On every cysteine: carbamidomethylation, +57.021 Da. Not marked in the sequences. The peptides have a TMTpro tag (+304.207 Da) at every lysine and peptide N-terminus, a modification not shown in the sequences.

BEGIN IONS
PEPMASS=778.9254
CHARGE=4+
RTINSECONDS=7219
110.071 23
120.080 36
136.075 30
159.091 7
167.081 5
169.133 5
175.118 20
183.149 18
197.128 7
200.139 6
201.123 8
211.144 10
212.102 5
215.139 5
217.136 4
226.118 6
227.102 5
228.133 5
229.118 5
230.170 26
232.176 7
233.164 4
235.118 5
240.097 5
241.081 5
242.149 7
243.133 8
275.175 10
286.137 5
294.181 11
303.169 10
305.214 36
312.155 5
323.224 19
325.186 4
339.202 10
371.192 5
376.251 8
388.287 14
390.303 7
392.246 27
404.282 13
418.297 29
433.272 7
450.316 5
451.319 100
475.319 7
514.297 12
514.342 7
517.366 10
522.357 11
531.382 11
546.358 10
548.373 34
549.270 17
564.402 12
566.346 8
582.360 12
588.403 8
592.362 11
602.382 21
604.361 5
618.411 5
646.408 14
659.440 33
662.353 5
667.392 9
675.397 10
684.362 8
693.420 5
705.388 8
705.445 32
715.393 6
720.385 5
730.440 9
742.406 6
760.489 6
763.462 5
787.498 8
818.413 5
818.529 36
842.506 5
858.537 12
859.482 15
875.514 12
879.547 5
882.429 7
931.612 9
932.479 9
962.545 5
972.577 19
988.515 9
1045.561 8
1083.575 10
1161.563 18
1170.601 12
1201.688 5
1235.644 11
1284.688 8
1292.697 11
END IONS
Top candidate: SPLQELYNPIQLELSNTAILHQMR
Reliability: 0.90
Other contenders: nothing close
PTMs: only the fixed ones; Molecular formula: C132[13C]7H227N35[15N]2O41S; Monoisotopic mass: 3111.6711 Da; Explained intensity: 18%; Protein match: Carbohydrate sulfotransferase 11 (Chst11, Q9JME2); Organism: Mus musculus; Observed mass: 3111.672 Da
Explained peaks:
* 110.071 = Imm-H
* 136.075 = Imm-Y
* 175.118 = y1+
* 305.214 = whole tag
* 392.246 = b1+
* 602.382 = b3+
* 684.362 = y5+
* 730.440 = b4+
* 859.482 = b5+
* 1083.575 = y9+
* 1170.601 = y10+

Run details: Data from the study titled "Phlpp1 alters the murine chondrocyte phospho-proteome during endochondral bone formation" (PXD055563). The analysed material came from Mus musculus. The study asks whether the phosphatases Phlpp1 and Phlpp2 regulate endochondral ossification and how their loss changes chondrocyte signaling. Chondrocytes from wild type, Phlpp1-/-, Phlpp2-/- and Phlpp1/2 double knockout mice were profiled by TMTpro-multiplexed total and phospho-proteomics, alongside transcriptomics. The enzyme used for digestion was trypsin. The data come from Orbitrap Fusion Lumos.